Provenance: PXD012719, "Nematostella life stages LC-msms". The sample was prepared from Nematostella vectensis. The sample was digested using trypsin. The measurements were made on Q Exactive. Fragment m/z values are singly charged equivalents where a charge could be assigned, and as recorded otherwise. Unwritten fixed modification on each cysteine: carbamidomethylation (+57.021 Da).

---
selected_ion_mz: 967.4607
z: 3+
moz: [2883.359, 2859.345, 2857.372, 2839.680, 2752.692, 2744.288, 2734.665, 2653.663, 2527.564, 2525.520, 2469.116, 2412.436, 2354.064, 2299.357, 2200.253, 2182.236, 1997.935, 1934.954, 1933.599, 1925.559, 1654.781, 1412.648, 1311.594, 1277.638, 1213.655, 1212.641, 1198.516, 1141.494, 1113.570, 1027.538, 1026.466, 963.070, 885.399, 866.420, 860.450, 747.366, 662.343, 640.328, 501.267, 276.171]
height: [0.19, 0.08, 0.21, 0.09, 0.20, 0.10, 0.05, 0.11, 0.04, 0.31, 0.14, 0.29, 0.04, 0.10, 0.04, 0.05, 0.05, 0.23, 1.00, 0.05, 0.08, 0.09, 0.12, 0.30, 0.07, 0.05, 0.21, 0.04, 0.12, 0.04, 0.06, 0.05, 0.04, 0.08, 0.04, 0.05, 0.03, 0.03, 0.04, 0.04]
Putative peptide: none found
Measured neutral mass: 2899.360 Da